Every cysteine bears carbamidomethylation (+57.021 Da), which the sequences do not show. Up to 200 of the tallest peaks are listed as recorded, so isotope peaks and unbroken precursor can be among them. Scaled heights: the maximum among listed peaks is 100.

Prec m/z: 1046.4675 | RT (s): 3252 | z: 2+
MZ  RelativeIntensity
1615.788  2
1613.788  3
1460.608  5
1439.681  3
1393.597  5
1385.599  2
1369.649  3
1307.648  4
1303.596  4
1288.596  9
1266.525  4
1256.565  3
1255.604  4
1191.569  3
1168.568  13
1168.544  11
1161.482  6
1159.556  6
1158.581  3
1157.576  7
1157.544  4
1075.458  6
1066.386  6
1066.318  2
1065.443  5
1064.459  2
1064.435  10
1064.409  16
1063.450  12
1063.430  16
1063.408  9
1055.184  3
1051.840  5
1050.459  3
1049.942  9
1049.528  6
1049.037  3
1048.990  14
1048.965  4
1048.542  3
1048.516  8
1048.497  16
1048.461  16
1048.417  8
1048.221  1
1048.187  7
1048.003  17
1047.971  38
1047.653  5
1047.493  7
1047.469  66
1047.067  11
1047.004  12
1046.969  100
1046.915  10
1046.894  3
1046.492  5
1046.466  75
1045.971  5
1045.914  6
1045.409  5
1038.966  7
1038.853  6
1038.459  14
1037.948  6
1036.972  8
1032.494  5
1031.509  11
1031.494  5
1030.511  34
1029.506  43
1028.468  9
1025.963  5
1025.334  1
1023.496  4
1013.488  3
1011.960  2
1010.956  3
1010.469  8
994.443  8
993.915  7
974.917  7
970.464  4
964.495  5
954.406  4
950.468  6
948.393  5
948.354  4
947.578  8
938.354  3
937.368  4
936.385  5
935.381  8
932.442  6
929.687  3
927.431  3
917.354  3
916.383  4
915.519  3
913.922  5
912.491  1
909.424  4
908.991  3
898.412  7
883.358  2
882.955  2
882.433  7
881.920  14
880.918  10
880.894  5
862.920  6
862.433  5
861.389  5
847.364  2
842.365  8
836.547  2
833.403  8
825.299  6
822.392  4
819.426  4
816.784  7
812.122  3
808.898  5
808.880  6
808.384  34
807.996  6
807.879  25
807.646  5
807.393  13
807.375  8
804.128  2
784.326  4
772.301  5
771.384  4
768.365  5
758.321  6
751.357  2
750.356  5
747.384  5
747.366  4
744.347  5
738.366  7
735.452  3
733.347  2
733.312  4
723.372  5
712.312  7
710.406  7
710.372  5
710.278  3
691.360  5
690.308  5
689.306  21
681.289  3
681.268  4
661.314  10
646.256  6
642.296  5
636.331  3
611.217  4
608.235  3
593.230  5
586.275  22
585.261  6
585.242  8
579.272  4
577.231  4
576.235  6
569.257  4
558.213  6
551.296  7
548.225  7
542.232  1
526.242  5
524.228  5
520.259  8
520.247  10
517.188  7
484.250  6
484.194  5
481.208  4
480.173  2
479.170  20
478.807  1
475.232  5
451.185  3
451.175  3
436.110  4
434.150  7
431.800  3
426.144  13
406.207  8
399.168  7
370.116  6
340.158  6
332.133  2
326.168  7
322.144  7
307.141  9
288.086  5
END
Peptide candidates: {"DSEFPIDMQPNANLNVCK": 0.99}
Elemental formula: C88H138N24O31S2 | Precursor error: -9.4 ppm | Explained intensity: 25% | Backbone bonds with an ion: 12 of 17 | Order taken from the database: D1-E3, N11-A12, N13-L14, C17-K18
Ion assignments: 1046.466 [precursor 2+]; 1029.506 [y(9)]; 1030.511 [y(9) iso1]; 689.306 [b(6)]; 479.170 [b(4)]; 1038.459 [precursor-NH3 2+ iso1]; 807.393 [y(14) 2+]; 1063.450 [b(9)]; 1031.509 [y(9) iso2]; 880.918 [y(15) 2+]; 661.314 [a(6)]; 307.141 [y(2)]; 1288.596 [y(11)]; 935.381 [b(8)]; 406.207 [y(3)]; 520.259 [y(4)]; 1038.966 [precursor-NH3 2+ iso2]; 326.168 [internal PID]; 1157.576 [y(10)]; 932.442 [y(8)]; 340.158 [internal QPN]; 1037.948 [precursor-NH3 2+]; 558.213 [b(5)-H2O]; 576.235 [b(5)]; 690.308 [b(6) iso1]; 750.356 [y(13)-NH3 2+]; 936.385 [b(8) iso1]; 747.384 [y(6)]; 1613.788 [y(14)]; 917.354 [b(8)-H2O]; 1158.581 [y(10) iso1]; 1385.599 [y(12)-H2O]; 480.173 [b(4) iso1]; 1064.459 [b(9) iso1]

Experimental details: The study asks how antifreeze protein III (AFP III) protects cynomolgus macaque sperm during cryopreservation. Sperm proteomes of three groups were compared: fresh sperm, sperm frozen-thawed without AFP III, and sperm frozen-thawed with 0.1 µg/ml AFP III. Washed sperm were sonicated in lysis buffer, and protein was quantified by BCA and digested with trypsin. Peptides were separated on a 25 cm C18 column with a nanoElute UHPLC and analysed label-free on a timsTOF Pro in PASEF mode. Sample details: organism: Macaca fascicularis; material: sperm. enzyme=trypsin. Mass spectrometer used: timsTOF Pro.